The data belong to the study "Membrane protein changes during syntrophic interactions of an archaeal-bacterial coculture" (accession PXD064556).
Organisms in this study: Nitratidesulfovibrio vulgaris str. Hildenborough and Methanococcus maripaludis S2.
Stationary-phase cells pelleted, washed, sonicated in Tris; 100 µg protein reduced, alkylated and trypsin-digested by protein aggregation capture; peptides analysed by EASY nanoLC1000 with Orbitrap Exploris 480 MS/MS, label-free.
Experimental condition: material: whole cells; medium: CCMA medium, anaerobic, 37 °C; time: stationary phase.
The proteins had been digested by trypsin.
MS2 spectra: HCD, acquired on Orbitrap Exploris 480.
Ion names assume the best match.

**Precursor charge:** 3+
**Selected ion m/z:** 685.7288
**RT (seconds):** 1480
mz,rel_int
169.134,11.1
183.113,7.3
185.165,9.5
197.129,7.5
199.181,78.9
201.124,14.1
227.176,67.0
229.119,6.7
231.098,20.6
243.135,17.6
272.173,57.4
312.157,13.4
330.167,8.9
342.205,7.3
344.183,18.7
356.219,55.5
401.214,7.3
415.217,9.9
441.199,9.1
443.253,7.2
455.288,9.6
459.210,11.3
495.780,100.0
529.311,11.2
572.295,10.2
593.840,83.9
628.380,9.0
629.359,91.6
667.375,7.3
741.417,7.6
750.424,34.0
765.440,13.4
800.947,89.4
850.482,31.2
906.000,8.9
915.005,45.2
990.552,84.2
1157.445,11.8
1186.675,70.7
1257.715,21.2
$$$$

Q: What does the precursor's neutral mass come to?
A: M = (m/z − 1.00728) × 3 = 2054.165 Da.

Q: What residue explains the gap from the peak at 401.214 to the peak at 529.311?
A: The match is lysine (K): gap 128.097, residue mass 128.095.

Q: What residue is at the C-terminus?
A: R = arginine.

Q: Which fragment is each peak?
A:
mz,ion
272.173,y2
401.214,y3
529.311,y4
628.380,y5
765.440,y6
990.552,y8
495.780,y8^2+
1186.675,y10
593.840,y10^2+
1257.715,y11
629.359,y11^2+
750.424,y13^2+
800.947,y14^2+
850.482,y15^2+
915.005,y16^2+
227.176,b2
356.219,b3
455.288,b4
741.417,y13-18^2+
906.000,y16-18^2+
667.375,b6-18
199.181,a2
169.134,int. PV-28
183.113,int. VT-18
197.129,int. PV
201.124,int. VT
229.119,int. EV
231.098,int. TE
243.135,int. LE
312.157,int. EVT-18
330.167,int. EVT
342.205,int. LEV
344.183,int. TEI
443.253,int. LEVT
459.210,int. EVTE

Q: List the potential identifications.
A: LLEVTEIAPVPQHVKEPR
Reliability: 99%
Other candidates: none

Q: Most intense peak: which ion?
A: That's y8^2+ at m/z 495.780, in other words the last 8 residues (PQHVKEPR), charge 2+.

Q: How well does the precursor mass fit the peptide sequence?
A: We calculate m/z 685.7248, so the error is +5.9 ppm.

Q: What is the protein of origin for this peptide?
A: Sulfite reductase, dissimilatory-type subunit alpha (dsvA, P45574, Nitratidesulfovibrio vulgaris), residues 391 to 408.

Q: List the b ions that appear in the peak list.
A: b2, b3 and b4.